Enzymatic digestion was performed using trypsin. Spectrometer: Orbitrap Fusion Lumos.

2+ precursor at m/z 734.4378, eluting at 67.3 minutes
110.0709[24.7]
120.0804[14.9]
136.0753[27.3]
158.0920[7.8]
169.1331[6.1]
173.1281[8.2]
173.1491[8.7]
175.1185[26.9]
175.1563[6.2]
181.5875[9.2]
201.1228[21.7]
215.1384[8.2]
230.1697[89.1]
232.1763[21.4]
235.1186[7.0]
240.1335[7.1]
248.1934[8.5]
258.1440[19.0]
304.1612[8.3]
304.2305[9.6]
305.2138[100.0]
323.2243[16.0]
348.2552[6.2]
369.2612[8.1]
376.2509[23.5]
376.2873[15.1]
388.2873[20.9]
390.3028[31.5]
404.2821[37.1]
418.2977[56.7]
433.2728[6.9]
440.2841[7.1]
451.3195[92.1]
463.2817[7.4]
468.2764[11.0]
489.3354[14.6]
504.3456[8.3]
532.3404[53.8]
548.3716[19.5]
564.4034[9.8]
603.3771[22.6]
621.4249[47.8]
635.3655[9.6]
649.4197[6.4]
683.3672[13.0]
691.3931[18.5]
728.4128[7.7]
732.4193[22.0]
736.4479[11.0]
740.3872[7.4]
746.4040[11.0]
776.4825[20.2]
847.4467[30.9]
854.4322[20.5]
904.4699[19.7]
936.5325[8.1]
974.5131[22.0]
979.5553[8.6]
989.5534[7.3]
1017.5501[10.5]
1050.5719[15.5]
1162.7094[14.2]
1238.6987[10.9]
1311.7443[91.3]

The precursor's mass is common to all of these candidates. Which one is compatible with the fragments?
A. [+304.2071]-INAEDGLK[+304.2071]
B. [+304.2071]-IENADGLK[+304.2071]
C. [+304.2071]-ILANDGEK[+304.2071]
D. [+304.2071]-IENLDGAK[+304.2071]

A = [+304.2071]-INAEDGLK[+304.2071]. Counting the matched b and y ions gives 13 for A, 10 for B, 4 for C and 4 for D.

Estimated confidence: 99%
Annotated peaks: 305.21: intact tag; 451.32: y1; 418.30: b1; 532.34: b2; 621.42: y3; 390.30: a1; 847.45: b5; 603.38: b3; 732.42: b4; 904.47: b6; 1050.57: y7; 736.45: y4; 1017.55: b7; 564.40: y2; 504.35: a2; 936.53: y6; 989.55: a7